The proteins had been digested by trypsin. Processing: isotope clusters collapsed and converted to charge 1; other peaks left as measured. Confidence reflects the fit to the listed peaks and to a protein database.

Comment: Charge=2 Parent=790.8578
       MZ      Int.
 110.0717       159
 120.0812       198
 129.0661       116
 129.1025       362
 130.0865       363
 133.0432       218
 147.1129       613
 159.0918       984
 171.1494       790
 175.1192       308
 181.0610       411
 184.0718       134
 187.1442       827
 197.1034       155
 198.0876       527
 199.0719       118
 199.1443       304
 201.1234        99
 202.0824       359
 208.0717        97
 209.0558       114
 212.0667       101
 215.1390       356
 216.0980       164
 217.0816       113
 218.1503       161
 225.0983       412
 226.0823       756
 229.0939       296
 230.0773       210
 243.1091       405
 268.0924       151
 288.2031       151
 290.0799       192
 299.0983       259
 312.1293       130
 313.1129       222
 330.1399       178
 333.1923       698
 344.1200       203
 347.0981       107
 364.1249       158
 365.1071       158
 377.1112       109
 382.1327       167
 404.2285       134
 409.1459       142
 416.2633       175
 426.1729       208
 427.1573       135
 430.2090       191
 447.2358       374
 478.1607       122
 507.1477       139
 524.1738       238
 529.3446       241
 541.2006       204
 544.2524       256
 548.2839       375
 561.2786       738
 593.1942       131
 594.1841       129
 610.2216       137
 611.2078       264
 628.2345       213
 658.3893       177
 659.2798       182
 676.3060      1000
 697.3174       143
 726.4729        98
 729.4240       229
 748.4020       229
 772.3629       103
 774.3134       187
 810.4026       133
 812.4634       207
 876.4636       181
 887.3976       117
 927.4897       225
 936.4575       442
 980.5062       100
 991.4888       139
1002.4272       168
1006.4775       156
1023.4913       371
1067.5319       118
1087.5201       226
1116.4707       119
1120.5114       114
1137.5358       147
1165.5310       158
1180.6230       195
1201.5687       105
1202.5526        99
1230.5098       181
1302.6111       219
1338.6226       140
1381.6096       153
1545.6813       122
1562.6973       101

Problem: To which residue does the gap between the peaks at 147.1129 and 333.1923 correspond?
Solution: The gap amounts to 186.0794; the matching residue is tryptophan (W) at residue mass 186.0793.

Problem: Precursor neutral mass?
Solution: Multiplying (m/z − 1.00728) by 2 gives a neutral mass of 1579.701 Da.

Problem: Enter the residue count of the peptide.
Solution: 13 residues in total.

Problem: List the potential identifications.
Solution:
#1 QNSNNSFIDNNWK, 99%

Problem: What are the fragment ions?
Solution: 120.0812 imm. F, 129.1025 y1-18, 130.0865 y1-17, 147.1129 y1, 159.0918 imm. W, 184.0718 int. NS-18, 202.0824 int. NS, 225.0983 b2-18, 226.0823 b2-17, 229.0939 int. NN, 230.0773 int. DN, 243.1091 b2, 312.1293 b3-18, 313.1129 b3-17, 330.1399 b3, 333.1923 y2, 344.1200 int. DNN, 426.1729 b4-18, 427.1573 b4-17, 430.2090 y3-17, 447.2358 y3, 541.2006 b5-17, 544.2524 y4-17, 561.2786 y4, 628.2345 b6-17, 659.2798 y5-17, 676.3060 y5, 772.3629 y6-17, 774.3134 b7-18, 887.3976 b8-18, 936.4575 y7, 1002.4272 b9-18, 1023.4913 y8, 1116.4707 b10-18, 1120.5114 y9-17, 1137.5358 y9, 1230.5098 b11-18

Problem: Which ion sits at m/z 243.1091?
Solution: Identity of m/z 243.1091: b2 - the first 2 residues (QN), charge 1+.

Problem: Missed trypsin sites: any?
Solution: Zero missed sites.

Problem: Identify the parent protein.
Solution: Eukaryotic translation initiation factor 4 gamma 3 isoform X1 (LOC118281452, A0A9R0DKE6, Spodoptera frugiperda), residues 1320 to 1332 (other genes whose proteins hold it: 1).